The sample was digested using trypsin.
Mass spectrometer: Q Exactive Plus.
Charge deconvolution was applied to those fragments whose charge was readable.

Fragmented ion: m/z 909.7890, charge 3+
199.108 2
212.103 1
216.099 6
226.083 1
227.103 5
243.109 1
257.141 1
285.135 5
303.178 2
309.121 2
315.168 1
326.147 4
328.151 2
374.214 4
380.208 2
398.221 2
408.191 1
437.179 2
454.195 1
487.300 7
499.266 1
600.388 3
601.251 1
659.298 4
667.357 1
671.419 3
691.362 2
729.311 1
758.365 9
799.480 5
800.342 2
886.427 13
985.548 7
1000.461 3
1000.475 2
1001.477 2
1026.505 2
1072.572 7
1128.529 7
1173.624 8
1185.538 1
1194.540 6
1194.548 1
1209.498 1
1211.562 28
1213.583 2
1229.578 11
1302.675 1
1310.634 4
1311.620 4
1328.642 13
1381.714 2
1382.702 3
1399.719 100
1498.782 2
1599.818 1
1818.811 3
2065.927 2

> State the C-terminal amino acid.
R, arginine.

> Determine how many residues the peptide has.
A total of 24 residues.

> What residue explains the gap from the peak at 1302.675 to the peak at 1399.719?
The gap amounts to 97.044; the matching residue is proline (P) at residue mass 97.053.

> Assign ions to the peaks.
199.11 -> int PE-CO | 227.10 -> int PE | 243.11 -> int QN | 257.14 -> a2 | 285.14 -> b2 | 303.18 -> y2 | 328.15 -> int PET | 374.21 -> y3 | 380.21 -> b3-H2O | 398.22 -> b3 | 487.30 -> y4 | 499.27 -> b4 | 600.39 -> y5 | 601.25 -> int PETSGE | 659.30 -> b5 | 671.42 -> y6 | 691.36 -> y13-H2O^2 | 758.37 -> b6 | 799.48 -> y7 | 886.43 -> b7 | 985.55 -> y9 | 1000.46 -> b8 | 1072.57 -> y10 | 1128.53 -> b9 | 1173.62 -> y11 | 1211.56 -> b10-H2O | 1229.58 -> b10 | 1302.68 -> y12 | 1310.63 -> b11-H2O | 1311.62 -> b11-NH3 | 1328.64 -> b11 | 1381.71 -> y13-H2O | 1382.70 -> y13-NH3 | 1399.72 -> y13 | 1498.78 -> y14 | 1599.82 -> y15

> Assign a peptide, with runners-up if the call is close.
#1 HFITC[+57.0215]VQNQTVPETSGEQAILAQR	99%